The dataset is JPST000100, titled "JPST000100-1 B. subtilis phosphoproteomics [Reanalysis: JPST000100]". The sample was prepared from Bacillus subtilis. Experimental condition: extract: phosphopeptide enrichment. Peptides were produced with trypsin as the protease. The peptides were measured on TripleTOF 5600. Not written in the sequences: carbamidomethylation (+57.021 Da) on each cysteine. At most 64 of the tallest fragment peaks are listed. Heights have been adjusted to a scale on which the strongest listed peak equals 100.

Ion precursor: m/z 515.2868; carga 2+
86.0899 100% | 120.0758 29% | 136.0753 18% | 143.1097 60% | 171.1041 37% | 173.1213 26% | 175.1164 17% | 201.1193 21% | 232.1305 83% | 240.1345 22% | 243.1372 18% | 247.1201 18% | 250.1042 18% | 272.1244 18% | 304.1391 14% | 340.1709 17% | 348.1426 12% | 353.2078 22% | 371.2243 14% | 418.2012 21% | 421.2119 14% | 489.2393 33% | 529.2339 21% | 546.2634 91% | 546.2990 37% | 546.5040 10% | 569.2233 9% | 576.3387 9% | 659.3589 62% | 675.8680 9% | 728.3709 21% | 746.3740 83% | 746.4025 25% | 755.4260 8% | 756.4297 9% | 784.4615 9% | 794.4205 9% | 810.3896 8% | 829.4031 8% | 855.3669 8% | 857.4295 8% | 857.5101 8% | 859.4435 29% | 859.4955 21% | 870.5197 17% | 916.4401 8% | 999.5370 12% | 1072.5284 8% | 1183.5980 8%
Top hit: GILSLGAGEGR, 99%
Modified residues: none; Monoisotopic mass: 1028.5615 Da; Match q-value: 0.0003; Source protein: Surfactin synthase subunit 1 (srfAA, P27206); Location: 1546-1556; Organism: Bacillus subtilis; Measured neutral mass: 1028.559 Da; Stretches of unproven order: G1-I2, G8-G10
Identified fragments: 546.2634 is y_6 | 746.3740 is y_8 | 659.3589 is y_7 | 489.2393 is y_5 | 859.4435 is y_9 | 418.2012 is y_4 | 529.2339 is y_6-NH3 | 728.3709 is y_8-H2O | 175.1164 is y_1 | 371.2243 is b_4